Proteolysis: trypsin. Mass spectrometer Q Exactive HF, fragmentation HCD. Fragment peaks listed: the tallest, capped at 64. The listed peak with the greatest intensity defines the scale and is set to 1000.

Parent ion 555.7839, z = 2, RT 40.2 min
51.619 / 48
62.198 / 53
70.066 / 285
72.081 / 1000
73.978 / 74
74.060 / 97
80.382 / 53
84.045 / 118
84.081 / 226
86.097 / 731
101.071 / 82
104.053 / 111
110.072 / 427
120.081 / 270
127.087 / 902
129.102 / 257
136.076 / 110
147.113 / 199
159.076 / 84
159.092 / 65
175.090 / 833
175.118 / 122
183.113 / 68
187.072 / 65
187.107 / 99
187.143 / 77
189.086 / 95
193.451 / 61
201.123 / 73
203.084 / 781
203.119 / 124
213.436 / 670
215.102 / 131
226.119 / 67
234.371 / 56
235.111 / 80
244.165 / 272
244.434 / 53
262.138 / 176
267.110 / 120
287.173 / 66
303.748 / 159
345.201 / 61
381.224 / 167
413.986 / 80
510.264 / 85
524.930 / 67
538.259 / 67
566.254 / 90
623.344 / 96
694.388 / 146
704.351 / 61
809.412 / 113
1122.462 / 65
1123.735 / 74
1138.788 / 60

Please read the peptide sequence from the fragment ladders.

With a charge of 2+, the precursor at m/z 555.7839 amounts to 1109.553 Da as a neutral molecule.

Stepping through the y ions from the C-terminus, beginning from water plus a proton (19.018):
y1 147.113: +128.095 = K
y2 244.165: +97.052 = P
y3 381.224: +137.059 = H
y4 510.264: +129.040 = E
y5 623.344: +113.080 = L/I
y6 694.388: +71.044 = A
y7 809.412: +115.024 = D
Subtracting the last y ion from MH+: 301.15 = a gap of unknown composition

Together the steps give [301.15]DALEHPK, with each open stretch written as its mass. Each L may be isoleucine.

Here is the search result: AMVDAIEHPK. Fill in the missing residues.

The gap of 301.15 is AMV, calculated 301.146.
Peptide mass: 1109.554 Da (calculated).

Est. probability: 0.99
Labelled peaks:
mz,ion
147.113,y1
244.165,y2
381.224,y3
510.264,y4
623.344,y5
694.388,y6
809.412,y7
203.084,b2
129.102,y1-H2O
175.090,a2
159.076,internal-DA-CO
187.072,internal-DA
187.107,internal-VD-CO
215.102,internal-VD
267.110,internal-EH
70.066,immonium P
72.081,immonium V
84.045,immonium E-H2O
84.081,immonium K-NH3
86.097,immonium L/I
104.053,immonium M
110.072,immonium H